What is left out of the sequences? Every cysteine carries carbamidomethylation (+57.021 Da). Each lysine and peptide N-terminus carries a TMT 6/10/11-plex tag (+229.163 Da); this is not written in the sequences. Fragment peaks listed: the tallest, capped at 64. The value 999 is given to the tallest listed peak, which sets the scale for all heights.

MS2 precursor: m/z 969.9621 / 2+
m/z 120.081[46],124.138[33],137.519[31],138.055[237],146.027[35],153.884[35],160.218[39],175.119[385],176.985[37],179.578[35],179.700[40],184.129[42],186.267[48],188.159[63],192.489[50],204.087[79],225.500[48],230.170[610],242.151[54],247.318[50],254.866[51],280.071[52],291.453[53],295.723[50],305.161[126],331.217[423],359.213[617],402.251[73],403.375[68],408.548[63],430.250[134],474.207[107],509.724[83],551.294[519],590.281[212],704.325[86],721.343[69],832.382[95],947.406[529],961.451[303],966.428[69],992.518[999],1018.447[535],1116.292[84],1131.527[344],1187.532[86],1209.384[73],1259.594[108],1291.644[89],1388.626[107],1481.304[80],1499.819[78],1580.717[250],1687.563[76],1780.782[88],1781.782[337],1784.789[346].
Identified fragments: y1 (175.119), y5 (551.294), y9 (992.518), y14 (1580.717), b1 (359.213), b2 (430.250), b3 (590.281), b4 (704.325), b5 (832.382), b6 (947.406), b7 (1018.447), b8 (1131.527), b9 (1259.594), b10 (1388.626), y2-NH3 (305.161), a1 (331.217), a2 (402.251), parent-NH3^2+ (961.451), int LQ (242.151), imm(F) (120.081), tag ion (230.170)
Matches: {"EACNQDALQEAGTFR": "99%"}
Formula: C77[13C]4H128N23[15N]O29S
Protein: E3 ubiquitin-protein ligase RNF213 (RNF213, Q63HN8)
Residues: 3607-3621
Observed mass: 1937.910 Da

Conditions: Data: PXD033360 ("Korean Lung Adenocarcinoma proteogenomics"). Species: Homo sapiens. Sample details: material: lung tissue; clinical group: never-smoker lung adenocarcinoma without EGFR or ALK alteration; extract: tryptic peptides, high-pH reversed-phase fraction, global proteome; fraction: 7. The proteins underwent trypsin digestion. Data were collected with HCD fragmentation on Q Exactive.